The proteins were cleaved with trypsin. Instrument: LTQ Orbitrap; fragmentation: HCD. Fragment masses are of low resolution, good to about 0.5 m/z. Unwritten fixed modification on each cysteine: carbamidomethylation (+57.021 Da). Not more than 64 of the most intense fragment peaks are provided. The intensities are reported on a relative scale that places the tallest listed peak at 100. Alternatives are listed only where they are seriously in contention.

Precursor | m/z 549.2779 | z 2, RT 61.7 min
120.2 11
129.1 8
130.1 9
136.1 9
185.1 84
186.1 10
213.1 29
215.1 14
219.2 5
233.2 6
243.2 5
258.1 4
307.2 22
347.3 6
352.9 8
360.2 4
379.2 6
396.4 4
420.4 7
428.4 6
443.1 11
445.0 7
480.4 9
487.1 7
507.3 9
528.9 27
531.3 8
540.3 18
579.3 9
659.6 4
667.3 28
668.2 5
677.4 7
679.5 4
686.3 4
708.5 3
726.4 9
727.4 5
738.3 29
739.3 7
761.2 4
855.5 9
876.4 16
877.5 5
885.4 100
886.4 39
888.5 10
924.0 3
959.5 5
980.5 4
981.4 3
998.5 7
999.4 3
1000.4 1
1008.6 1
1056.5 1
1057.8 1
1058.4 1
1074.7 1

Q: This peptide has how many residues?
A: Length: 9 residues.

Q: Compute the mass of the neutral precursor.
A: (m/z − 1.00728) × 2 = 1096.541 Da.

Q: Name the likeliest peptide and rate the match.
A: VIFACSICK - confident

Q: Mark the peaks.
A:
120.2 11 immonium F
129.1 8 y1-H2O
130.1 9 y1-NH3
136.1 9 none
185.1 84 a2
186.1 10 none
213.1 29 b2
215.1 14 none
219.2 5 none
233.2 6 none
243.2 5 none
258.1 4 none
307.2 22 y2
347.3 6 none
352.9 8 none
360.2 4 b3
379.2 6 none
396.4 4 none
420.4 7 y3
428.4 6 none
443.1 11 y7 2+
445.0 7 none
480.4 9 none
487.1 7 none
507.3 9 y4
528.9 27 none
531.3 8 none
540.3 18 parent-H2O 2+
579.3 9 none
659.6 4 none
667.3 28 y5
668.2 5 y5 isotope
677.4 7 none
679.5 4 none
686.3 4 none
708.5 3 none
726.4 9 none
727.4 5 none
738.3 29 y6
739.3 7 y6 isotope
761.2 4 none
855.5 9 none
876.4 16 none
877.5 5 none
885.4 100 y7
886.4 39 y7 isotope
888.5 10 none
924.0 3 none
959.5 5 none
980.5 4 y8-H2O
981.4 3 none
998.5 7 y8
999.4 3 y8 isotope
1000.4 1 none
1008.6 1 none
1056.5 1 none
1057.8 1 none
1058.4 1 none
1074.7 1 none

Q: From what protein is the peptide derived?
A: A kinase (PRKA) anchor protein 8-like (akap8l, A0A0H2UKW6), residues 368 to 376.